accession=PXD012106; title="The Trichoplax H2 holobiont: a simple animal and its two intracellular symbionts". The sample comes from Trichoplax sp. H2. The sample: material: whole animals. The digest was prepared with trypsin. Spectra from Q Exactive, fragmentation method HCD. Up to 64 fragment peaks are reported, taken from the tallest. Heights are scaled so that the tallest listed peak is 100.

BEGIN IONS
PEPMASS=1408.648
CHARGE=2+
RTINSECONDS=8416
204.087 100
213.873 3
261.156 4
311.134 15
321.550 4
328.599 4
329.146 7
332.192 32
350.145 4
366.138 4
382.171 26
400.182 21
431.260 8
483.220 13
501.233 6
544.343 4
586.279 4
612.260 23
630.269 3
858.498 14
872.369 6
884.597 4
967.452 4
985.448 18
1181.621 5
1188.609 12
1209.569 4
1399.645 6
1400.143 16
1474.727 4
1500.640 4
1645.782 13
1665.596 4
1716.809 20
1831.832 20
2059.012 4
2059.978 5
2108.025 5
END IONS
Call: [+42.0106]-ANTATEQNIDAGNGNDSNEGKELVANK (0.99)
Modified residues: acetylation on the N-terminus
Theoretical neutral mass: 2815.2856 Da
Explained intensity: 66%
Source protein: CSD domain-containing protein (TRIADDRAFT_64023, B3RZU4)
Order taken from the database: A1-T3, Q7-N8, G12-N13, G14-D16, S17-E19, G20-E22, N26-K27
Ions assigned:
261.16 → y2
311.13 → b3-H2O
329.15 → b3
332.19 → y3
382.17 → b4-H2O
400.18 → b4
431.26 → y4
483.22 → b5-H2O
501.23 → b5
544.34 → y5
612.26 → b6-H2O
630.27 → b6
858.50 → y8
872.37 → b8
967.45 → b9-H2O
985.45 → b9
1188.61 → y11
1399.65 → p-H2O 2+
1400.14 → p-NH3 2+
1474.73 → y14
1645.78 → y16
1716.81 → y17
1831.83 → y18